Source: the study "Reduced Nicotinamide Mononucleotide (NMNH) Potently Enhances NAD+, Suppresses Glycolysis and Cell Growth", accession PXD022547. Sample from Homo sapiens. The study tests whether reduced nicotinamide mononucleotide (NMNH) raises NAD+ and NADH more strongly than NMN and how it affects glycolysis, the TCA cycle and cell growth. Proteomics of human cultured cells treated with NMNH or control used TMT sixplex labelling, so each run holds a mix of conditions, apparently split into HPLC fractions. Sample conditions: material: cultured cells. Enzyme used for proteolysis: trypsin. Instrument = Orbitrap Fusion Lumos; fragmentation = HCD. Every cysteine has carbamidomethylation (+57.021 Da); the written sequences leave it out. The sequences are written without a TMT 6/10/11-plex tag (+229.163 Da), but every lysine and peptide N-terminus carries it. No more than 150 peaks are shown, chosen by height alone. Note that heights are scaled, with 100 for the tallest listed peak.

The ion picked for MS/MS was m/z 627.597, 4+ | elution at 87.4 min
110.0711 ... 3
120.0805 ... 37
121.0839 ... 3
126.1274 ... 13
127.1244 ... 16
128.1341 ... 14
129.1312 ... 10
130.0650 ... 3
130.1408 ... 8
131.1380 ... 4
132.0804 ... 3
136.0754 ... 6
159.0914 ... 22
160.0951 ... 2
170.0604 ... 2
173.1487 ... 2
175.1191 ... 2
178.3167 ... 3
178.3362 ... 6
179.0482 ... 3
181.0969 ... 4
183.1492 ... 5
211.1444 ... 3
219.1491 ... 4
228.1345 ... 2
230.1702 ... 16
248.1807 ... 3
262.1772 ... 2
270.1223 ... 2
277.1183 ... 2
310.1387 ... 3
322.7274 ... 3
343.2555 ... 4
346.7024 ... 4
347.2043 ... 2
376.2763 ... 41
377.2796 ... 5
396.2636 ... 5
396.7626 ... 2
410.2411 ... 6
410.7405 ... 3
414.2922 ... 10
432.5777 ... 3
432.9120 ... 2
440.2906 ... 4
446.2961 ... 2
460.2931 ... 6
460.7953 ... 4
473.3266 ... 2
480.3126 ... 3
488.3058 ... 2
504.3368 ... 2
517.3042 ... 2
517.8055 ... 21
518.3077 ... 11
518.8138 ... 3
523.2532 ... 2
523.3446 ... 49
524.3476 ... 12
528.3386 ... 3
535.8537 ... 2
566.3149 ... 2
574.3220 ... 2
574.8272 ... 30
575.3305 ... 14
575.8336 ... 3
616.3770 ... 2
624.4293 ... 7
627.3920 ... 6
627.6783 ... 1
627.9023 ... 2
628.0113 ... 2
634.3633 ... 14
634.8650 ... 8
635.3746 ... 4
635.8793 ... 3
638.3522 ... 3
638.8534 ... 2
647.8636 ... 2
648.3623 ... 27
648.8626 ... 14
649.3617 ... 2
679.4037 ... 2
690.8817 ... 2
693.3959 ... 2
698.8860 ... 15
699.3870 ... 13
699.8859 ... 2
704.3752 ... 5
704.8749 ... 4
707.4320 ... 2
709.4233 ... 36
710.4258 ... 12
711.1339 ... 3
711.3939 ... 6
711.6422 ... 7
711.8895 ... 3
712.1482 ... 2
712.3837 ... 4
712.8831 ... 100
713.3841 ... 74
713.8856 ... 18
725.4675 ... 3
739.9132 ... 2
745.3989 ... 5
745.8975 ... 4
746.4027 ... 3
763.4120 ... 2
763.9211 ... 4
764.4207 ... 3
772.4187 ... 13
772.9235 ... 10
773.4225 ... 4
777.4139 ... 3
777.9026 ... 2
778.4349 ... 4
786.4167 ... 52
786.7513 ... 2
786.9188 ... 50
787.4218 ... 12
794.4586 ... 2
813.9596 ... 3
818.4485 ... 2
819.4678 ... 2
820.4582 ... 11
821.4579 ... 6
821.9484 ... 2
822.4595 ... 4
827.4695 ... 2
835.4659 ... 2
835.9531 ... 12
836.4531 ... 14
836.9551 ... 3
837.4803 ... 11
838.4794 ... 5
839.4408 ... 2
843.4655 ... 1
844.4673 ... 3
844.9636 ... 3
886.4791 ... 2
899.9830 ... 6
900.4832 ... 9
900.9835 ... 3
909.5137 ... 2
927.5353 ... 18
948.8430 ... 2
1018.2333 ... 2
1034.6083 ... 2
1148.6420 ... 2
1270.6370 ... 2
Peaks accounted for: y1 +K at 376.28; y2 +F at 523.34; y2^2+ at 262.18; y3 +W at 709.42; y4 +Q at 837.48; b2^2+ +GK at 322.73; b3^2+ +F at 396.26; b4^2+ +Q at 460.29; b5 +D at 1034.61; b5^2+ at 517.81; b6 +N at 1148.64; b6^2+ at 574.83; b7^2+ +F at 648.36; b8^2+ +E at 712.88; b9^2+ +F at 786.42; b10^2+ +V at 835.95; b11^2+ +Q at 899.98; y3-NH3^2+ at 346.70; y4-H2O at 819.47; y4-NH3 at 820.46; b6-NH3^2+ at 566.31; b8-NH3^2+ at 704.38; b9-H2O^2+ at 777.41; b9-NH3^2+ at 777.90; internal VQ at 228.13; internal FE at 277.12; internal FEFV at 523.25; immonium F at 120.08; immonium W at 159.09; whole tag at 230.17; reporter at 126.13; reporter at 127.12; reporter at 128.13; reporter at 129.13; reporter at 130.14; reporter at 131.14; immonium F isotope at 121.08; immonium W isotope at 160.10; y3-NH3^2+ isotope at 347.20; y1 isotope at 377.28; b3^2+ isotope at 396.76; b4^2+ isotope at 460.80; b5^2+ isotope at 518.31; b5^2+ 2nd isotope at 518.81; y2 isotope at 524.35; b6^2+ isotope at 575.33; b6^2+ 2nd isotope at 575.83; b7^2+ isotope at 648.86; b7^2+ 2nd isotope at 649.36; b8-NH3^2+ isotope at 704.87; y3 isotope at 710.43; b8^2+ isotope at 713.38; b8^2+ 2nd isotope at 713.89; b9^2+ isotope at 786.92; b9^2+ 2nd isotope at 787.42; y4-NH3 isotope at 821.46; y4-NH3 2nd isotope at 822.46; b10^2+ isotope at 836.45; b10^2+ 2nd isotope at 836.96; y4 isotope at 838.48; b11^2+ isotope at 900.48; b11^2+ 2nd isotope at 900.98
Peptide call: GKFQDNFEFVQWFK
Assignment confidence: 99%
Modified residues: only the fixed ones
Formula: C113[13C]12H178N23[15N]3O28
Theoretical neutral mass: 2506.3618 Da
Share of listed intensity explained: 73%
Cleavages seen: 12 of 13
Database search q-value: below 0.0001
Protein: Microtubule-associated protein RP/EB family member 1 (MAPRE1, Q15691)
Order not shown by the fragments: G1-K2